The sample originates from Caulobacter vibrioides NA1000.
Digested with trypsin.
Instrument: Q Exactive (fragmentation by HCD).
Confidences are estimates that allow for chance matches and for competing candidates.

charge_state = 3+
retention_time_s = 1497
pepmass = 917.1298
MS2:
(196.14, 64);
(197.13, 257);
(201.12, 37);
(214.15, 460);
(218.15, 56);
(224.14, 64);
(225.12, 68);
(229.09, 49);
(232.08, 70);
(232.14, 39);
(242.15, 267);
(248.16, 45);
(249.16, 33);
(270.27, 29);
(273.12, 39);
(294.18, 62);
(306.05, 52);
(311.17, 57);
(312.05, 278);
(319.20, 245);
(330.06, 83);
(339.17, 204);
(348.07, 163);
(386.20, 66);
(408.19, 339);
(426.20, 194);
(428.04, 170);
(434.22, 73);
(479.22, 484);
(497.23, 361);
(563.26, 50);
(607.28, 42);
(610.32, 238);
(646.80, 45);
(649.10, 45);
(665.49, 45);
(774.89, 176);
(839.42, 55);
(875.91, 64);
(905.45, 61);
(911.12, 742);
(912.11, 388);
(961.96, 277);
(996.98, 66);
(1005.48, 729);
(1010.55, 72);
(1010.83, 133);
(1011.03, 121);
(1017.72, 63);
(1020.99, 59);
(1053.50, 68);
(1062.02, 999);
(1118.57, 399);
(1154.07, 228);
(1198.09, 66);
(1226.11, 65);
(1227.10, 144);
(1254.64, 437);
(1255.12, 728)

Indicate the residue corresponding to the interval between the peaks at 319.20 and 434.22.
The gap comes to 115.02. The residue that fits is aspartate (D), residue mass 115.03.

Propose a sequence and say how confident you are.
QLGGSAIISTASDMQLGRGETIEDTAK (0.99)

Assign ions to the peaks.
201.12: y(2)-NH3, 214.15: a(2), 218.15: y(2), 224.14: b(2)-H2O, 225.12: b(2)-NH3, 242.15: b(2), 273.12: internal GGSA, 319.20: y(3), 339.17: b(4)-NH3, 426.20: b(5)-NH3, 434.22: y(4), 497.23: b(6)-NH3, 563.26: y(5), 610.32: b(7)-NH3, 774.89: y(14)++, 875.91: y(16)++, 911.12: prec-H2O+++, 961.96: y(18)++, 996.98: y(19)-NH3++, 1005.48: y(19)++, 1053.50: y(20)-NH3++, 1062.02: y(20)++, 1118.57: y(21)++, 1154.07: y(22)++, 1226.11: y(24)++, 1254.64: y(25)++

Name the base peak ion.
At m/z 1062.02: y(20)++, corresponding to the last 20 residues (ISTASDMQLGRGETIEDTAK), charge 2+.

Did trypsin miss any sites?
The peptide has 1, after R18.